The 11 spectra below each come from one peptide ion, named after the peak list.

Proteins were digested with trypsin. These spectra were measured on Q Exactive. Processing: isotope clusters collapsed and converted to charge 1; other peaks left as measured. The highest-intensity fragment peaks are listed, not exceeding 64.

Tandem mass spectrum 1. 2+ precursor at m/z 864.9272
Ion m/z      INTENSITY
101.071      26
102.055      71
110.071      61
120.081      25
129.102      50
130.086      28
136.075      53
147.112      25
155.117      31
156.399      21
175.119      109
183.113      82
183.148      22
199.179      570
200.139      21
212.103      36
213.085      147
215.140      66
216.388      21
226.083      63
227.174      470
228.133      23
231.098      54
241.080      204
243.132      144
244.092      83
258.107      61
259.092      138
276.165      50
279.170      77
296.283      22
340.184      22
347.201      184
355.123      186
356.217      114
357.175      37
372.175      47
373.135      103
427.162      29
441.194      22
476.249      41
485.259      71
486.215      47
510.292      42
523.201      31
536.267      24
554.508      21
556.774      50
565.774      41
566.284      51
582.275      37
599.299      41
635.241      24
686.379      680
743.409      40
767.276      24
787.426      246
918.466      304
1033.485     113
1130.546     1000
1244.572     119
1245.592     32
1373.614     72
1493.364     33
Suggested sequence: LLEENPDMTPLEATR [near certain, 99%]
Precursor mass error: -0.1 ppm | Explained intensity: 84% | Observed mass: 1727.840 Da | Stretches of unproven order: P10-L11
Peak labels: 1130.546 y10; 686.379 y6; 199.179 a2; 227.174 b2; 918.466 y8; 787.426 y7; 241.080 internal EE-H2O; 355.123 internal EEN-H2O; 347.201 y3; 213.085 internal PD; 243.132 internal LE; 259.092 internal EE; 1244.572 y11; 356.217 b3; 1033.485 y9; 175.119 y1; 373.135 internal EEN; 244.092 internal EN; 1373.614 y12; 102.055 imm. E; 485.259 b4; 215.140 internal LE-CO; 226.083 internal EN-H2O; 231.098 internal EE-CO; 556.774 y10-H2O++; 276.165 y2; 372.175 internal LEE; 486.215 internal LEEN; 476.249 y4; 599.299 b5; 565.774 y10++; 582.275 b5-NH3; 212.103 internal NP; 340.184 internal PLE

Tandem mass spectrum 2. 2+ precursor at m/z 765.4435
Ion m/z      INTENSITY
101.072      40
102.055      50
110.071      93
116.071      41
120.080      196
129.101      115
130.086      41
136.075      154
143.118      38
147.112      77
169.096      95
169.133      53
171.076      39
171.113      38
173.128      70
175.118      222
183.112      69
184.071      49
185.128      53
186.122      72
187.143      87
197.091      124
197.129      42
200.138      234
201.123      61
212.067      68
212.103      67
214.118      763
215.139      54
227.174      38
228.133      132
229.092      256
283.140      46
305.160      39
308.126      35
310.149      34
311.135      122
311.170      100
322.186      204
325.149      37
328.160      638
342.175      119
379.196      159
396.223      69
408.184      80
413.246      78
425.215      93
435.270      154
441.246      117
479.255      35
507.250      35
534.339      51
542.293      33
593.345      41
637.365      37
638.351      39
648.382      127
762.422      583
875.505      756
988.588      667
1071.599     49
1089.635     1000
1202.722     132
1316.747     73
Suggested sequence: VNNLTLLNNVIFR [near certain, 99%]
Precursor mass error: -0.1 ppm | Explained intensity: 77% | Observed mass: 1528.872 Da | Stretches of unproven order: V1-N2
Peak labels: 1089.635 y9; 214.118 b2; 875.505 y7; 988.588 y8; 328.160 b3; 762.422 y6; 229.092 internal NN; 200.138 internal NL-CO; 175.118 y1; 322.186 y2; 120.080 imm. F; 435.270 y3; 228.133 internal NL; 1202.722 y10; 648.382 y5; 197.091 b2-NH3; 311.135 b3-NH3; 342.175 internal NNL; 441.246 b4; 187.143 internal LT-CO; 413.246 a4; 186.122 a2; 215.139 internal LT; 534.339 y4; 197.129 internal LT-H2O; 593.345 y10-NH3++; 305.160 y2-NH3; 638.351 b6-NH3; 227.174 internal LL; 637.365 b6-H2O; 310.149 b3-H2O; 542.293 b5

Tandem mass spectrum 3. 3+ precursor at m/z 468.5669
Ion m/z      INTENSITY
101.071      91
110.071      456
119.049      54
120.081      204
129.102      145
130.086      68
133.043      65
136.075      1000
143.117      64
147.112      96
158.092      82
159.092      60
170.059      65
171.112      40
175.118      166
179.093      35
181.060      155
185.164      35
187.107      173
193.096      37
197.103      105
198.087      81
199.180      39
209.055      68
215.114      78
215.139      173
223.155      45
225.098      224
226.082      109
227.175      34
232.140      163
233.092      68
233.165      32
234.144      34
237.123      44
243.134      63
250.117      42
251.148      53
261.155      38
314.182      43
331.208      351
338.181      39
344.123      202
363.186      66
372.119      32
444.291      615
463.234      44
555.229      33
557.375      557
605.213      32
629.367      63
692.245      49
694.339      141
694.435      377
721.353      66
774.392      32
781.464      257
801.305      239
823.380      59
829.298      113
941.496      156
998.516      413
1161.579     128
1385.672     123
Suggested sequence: QNYGC(cam)SHLIVGR [near certain, 99%]
Precursor mass error: +0.9 ppm | Explained intensity: 65% | Observed mass: 1402.679 Da | Stretches of unproven order: Q1-N2
Peak labels: 136.075 imm. Y; 444.291 y4; 557.375 y5; 110.071 imm. H; 998.516 y9; 694.435 y6; 331.208 y3; 781.464 y7; 225.098 b2-H2O; 175.118 y1; 232.140 y2; 941.496 y8; 1161.579 y10; 829.298 b7-H2O; 226.082 b2-NH3; 101.071 a1; 158.092 y1-NH3; 215.114 a2; 133.043 imm. C(cam); 251.148 internal HL; 692.245 b6-H2O; 223.155 internal HL-CO; 314.182 y3-NH3; 338.181 internal SHL; 199.180 internal LI-CO; 227.175 internal LI; 605.213 b5-H2O

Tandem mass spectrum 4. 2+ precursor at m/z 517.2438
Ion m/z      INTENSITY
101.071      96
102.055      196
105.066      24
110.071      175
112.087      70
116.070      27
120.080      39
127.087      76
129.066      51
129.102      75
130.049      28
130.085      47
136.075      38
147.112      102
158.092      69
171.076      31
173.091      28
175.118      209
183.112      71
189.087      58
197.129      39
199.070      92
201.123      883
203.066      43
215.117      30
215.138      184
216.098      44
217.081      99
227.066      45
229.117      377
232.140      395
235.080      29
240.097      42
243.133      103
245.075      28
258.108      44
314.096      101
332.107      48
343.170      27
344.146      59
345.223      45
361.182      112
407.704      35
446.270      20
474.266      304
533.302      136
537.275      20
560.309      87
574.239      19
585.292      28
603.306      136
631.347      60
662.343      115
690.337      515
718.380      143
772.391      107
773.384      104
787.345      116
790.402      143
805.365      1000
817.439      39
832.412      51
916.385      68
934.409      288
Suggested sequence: VEDSELEGR [near certain, 99%]
Precursor mass error: +0.7 ppm | Explained intensity: 69% | Observed mass: 1032.473 Da | Stretches of unproven order: none
Peak labels: 805.365 y7; 201.123 a2; 690.337 y6; 232.140 y2; 229.117 b2; 474.266 y4; 934.409 y8; 175.118 y1; 102.055 imm. E; 215.138 internal EL-CO; 603.306 y5; 361.182 y3; 243.133 internal EL; 314.096 internal EDS-H2O; 217.081 internal SE; 199.070 internal SE-H2O; 112.087 imm. R-NH3; 158.092 y1-NH3; 344.146 b3; 189.087 internal SE-CO; 332.107 internal EDS; 227.066 internal ED-H2O; 203.066 internal DS; 245.075 internal ED; 585.292 y5-H2O; 343.170 y3-H2O

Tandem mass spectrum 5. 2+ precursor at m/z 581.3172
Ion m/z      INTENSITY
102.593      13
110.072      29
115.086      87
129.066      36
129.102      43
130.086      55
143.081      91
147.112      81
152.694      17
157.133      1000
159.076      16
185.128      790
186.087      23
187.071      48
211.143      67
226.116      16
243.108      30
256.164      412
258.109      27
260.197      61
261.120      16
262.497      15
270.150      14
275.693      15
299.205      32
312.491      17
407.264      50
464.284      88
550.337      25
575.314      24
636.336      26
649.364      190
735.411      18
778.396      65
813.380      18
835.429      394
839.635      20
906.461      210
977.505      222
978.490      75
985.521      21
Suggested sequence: ALAAGEGQGFIK [near certain, 99%]
Precursor mass error: +0.8 ppm | Explained intensity: 88% | Observed mass: 1160.620 Da | Stretches of unproven order: A1-L2, G5-E6, G7-Q8
Peak labels: 157.133 a2; 185.128 b2; 256.164 b3; 835.429 y8; 977.505 y10; 906.461 y9; 649.364 y6; 143.081 internal AA; 464.284 y4; 115.086 internal AA-CO; 147.112 y1; 260.197 y2; 130.086 y1-NH3; 407.264 y3; 187.071 internal GE; 129.102 y1-H2O; 129.066 internal AG; 243.108 internal GQG; 258.109 internal AGE; 575.314 y5-NH3; 186.087 internal GQ; 159.076 internal GE-CO

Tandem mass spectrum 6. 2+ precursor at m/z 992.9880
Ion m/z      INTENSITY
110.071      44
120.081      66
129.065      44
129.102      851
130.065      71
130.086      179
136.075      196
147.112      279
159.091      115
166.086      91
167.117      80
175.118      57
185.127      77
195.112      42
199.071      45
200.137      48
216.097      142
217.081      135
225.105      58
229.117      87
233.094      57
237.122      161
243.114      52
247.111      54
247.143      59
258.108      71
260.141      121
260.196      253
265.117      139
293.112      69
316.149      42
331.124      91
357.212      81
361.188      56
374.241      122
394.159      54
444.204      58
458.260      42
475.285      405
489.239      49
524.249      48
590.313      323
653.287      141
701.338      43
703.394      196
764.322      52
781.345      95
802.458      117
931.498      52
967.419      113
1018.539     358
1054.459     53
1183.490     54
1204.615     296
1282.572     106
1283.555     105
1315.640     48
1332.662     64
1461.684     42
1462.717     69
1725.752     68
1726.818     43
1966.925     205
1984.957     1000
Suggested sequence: KMTYEQWSEVIDTNLK [near certain, 99%]
Precursor mass error: +0.1 ppm | Explained intensity: 85% | Observed mass: 1983.961 Da | Stretches of unproven order: K1-M2
Peak labels: 1984.957 prec; 129.102 y1-H2O; 475.285 y4; 1018.539 y9; 590.313 y5; 1204.615 y10; 147.112 y1; 260.196 y2; 703.394 y6; 136.075 imm. Y; 130.086 y1-NH3; 237.122 internal TY-CO; 216.097 internal TN; 653.287 b5; 265.117 internal TY; 217.081 internal SE; 374.241 y3; 260.141 b2; 802.458 y7; 159.091 imm. W; 967.419 b7; 1282.572 b10; 781.345 b6; 331.124 internal DTN; 229.117 internal EV; 357.212 y3-NH3; 258.108 internal EQ; 293.112 internal YE; 1725.752 b14; 1332.662 y11; 444.204 internal IDTN; 233.094 internal MT; 361.188 b3; 1183.490 b9; 394.159 internal TYE; 1054.459 b8; 764.322 b6-NH3; 931.498 y8; 243.114 b2-NH3; 1315.640 y11-NH3; 524.249 b4; 199.071 internal SE-H2O; 1461.684 y12; 458.260 y4-NH3; 316.149 internal SEV

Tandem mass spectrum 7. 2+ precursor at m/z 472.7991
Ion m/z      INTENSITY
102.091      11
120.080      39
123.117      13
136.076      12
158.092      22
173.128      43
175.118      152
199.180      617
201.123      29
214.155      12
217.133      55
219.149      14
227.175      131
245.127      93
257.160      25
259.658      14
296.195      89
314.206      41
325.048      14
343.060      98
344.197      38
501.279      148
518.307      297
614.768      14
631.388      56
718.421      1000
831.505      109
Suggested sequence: IISLPFVR [near certain, 99%]
Precursor mass error: -1.9 ppm | Explained intensity: 94% | Observed mass: 943.584 Da | Stretches of unproven order: P5-V7
Peak labels: 718.421 y6; 199.180 a2; 518.307 y4; 175.118 y1; 501.279 y4-NH3; 227.175 b2; 831.505 y7; 245.127 internal PF; 296.195 b3-H2O; 631.388 y5; 217.133 internal PF-CO; 173.128 internal IS-CO; 314.206 b3; 120.080 imm. F; 344.197 internal PFV; 201.123 internal IS; 257.160 y2-NH3; 158.092 y1-NH3; 259.658 y4++

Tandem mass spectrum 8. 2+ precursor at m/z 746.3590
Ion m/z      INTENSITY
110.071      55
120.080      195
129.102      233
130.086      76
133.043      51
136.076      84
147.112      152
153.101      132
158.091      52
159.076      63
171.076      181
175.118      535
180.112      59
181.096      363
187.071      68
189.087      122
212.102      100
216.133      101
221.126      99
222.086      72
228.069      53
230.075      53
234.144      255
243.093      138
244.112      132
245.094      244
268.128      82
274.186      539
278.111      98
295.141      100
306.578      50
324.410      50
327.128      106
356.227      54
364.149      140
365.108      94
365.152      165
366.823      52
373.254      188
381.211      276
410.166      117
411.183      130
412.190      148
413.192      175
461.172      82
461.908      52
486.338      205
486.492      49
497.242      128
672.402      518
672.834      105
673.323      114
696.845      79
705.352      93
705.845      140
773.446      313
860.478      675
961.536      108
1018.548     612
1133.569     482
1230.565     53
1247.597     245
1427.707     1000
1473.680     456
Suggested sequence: M(ox)PNDGTSTGEIVVR [near certain, 99%]
Precursor mass error: -0.0 ppm | Explained intensity: 45% | Observed mass: 1490.703 Da | Stretches of unproven order: G9-E10
Peak labels: 860.478 y8; 1018.548 y10; 274.186 y2; 175.118 y1; 672.402 y6; 1133.569 y11; 181.096 b2-CH4SO; 773.446 y7; 245.094 b2; 486.338 y4; 373.254 y3; 410.166 b4-CH4SO; 961.536 y9; 327.128 internal PND; 672.834 y13++; 295.141 b3-CH4SO; 356.227 y3-NH3; 158.091 y1-NH3

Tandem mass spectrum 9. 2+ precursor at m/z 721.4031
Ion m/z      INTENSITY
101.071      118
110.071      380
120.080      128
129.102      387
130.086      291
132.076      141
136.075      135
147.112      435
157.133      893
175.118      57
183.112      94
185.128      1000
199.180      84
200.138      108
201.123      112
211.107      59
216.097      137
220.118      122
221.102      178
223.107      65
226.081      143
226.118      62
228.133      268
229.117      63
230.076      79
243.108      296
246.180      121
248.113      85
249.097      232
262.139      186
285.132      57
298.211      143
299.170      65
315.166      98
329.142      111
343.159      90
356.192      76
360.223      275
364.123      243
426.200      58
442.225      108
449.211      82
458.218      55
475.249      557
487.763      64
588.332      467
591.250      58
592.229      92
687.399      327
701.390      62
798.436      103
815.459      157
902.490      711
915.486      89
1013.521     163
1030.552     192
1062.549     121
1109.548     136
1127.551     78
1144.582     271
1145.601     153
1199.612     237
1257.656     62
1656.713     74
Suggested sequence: ALINQSQVIDNVK [near certain, 99%]
Precursor mass error: -1.4 ppm | Explained intensity: 68% | Observed mass: 1440.792 Da | Stretches of unproven order: A1-L2
Peak labels: 185.128 b2; 157.133 a2; 902.490 y8; 475.249 y4; 588.332 y5; 147.112 y1; 129.102 y1-H2O; 687.399 y6; 243.108 internal NQ; 130.086 y1-NH3; 360.223 y3; 1144.582 y10; 228.133 internal IN; 1030.552 y9; 1013.521 y9-NH3; 815.459 y7; 298.211 b3; 216.097 internal QS; 246.180 y2; 101.071 imm. Q; 201.123 internal ID-CO; 329.142 internal DNV; 442.225 internal VIDN; 200.138 internal IN-CO; 798.436 y7-NH3; 315.166 internal SQV; 343.159 internal IDN; 230.076 internal DN; 356.192 internal INQ; 229.117 internal ID; 458.218 y4-NH3

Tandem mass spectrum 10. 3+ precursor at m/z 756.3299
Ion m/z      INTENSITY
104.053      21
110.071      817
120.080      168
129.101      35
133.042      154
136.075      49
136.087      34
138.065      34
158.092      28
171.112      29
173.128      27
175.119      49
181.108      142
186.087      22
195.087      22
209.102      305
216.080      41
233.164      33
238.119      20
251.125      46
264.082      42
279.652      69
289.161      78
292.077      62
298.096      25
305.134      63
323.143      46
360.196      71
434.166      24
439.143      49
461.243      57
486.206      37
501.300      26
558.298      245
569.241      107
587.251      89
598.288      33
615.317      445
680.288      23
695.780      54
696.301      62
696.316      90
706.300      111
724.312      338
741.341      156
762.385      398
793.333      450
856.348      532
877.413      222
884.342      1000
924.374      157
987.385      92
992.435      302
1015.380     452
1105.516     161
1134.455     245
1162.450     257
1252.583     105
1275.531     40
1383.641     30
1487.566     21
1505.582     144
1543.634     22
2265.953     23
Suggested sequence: HANYTHC(cam)MFLDDFGPTAGGR [near certain, 99%]
Precursor mass error: -0.2 ppm | Explained intensity: 86% | Observed mass: 2265.968 Da | Stretches of unproven order: H1-A2
Peak labels: 884.342 b7; 110.071 imm. H; 856.348 a7; 1015.380 b8; 615.317 y7; 762.385 y8; 724.312 b6; 209.102 b2; 992.435 y10; 1162.450 b9; 1134.455 a9; 558.298 y6; 877.413 y9; 120.080 imm. F; 1105.516 y11; 133.042 imm. C(cam); 1505.582 b12; 181.108 a2; 706.300 b6-H2O; 569.241 b5-H2O; 1252.583 y12; 987.385 a8; 696.316 a6; 587.251 b5; 289.161 y3; 360.196 y4; 279.652 y6++; 305.134 b3-H2O; 292.077 internal C(cam)M; 461.243 y5; 695.780 b11++; 136.075 imm. Y; 175.119 y1; 439.143 internal C(cam)MF; 323.143 b3; 264.082 internal C(cam)M-CO; 1275.531 b10; 486.206 b4; 598.288 y7-NH3; 1383.641 y13; 158.092 y1-NH3; 298.096 internal HC(cam); 434.166 b7-NH3++; 186.087 internal AN; 1487.566 b12-H2O; 104.053 imm. M

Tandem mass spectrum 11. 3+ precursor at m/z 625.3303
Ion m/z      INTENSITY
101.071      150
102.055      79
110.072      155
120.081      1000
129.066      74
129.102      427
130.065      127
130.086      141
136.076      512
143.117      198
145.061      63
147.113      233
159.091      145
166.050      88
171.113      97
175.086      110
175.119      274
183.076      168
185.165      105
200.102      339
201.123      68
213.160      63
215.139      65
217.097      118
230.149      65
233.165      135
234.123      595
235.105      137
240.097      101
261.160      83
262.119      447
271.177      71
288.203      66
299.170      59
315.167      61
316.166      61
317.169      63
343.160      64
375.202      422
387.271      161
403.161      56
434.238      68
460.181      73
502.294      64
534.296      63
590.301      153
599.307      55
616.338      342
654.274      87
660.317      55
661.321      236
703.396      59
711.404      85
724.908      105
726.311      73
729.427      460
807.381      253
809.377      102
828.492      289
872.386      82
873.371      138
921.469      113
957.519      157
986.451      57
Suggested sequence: AQYGAGIQQEVINDVIR [near certain, 99%]
Precursor mass error: -0.2 ppm | Explained intensity: 35% | Observed mass: 1872.969 Da | Stretches of unproven order: A1-Q2, Y3-I7
Peak labels: 136.076 imm. Y; 729.427 y6; 616.338 y5; 200.102 b2; 828.492 y7; 175.119 y1; 661.321 b7; 183.076 b2-NH3; 387.271 y3; 957.519 y8; 101.071 imm. Q; 711.404 y6-H2O; 102.055 imm. E; 271.177 y2-NH3; 288.203 y2; 502.294 y4; 343.160 internal IND; 534.296 y9-H2O++; 299.170 internal GIQ; 403.161 b4-NH3; 599.307 y5-NH3